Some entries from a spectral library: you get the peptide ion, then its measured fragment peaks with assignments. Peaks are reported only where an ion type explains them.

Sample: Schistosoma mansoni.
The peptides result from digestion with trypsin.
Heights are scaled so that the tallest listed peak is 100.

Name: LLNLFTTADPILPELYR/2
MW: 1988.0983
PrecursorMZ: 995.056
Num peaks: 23
175.119 3 y1
199.180 5 a2
200.139 7 int LN-CO
227.176 7 b2
228.134 8 int LN
261.159 1 int LF
340.186 1 int LPE
341.218 18 b3
375.202 2 int NLF
451.267 2 y3
454.301 2 b4
488.286 2 int LNLF
580.302 1 y4
660.333 3 y5-NH3
677.361 22 y5
790.446 4 y6
1000.579 100 y8
1115.608 7 y9
1186.644 8 y10
1287.684 6 y11
1288.697 7 y11 isotope
1388.739 26 y12
1535.805 14 y13
Match confidence: 0.99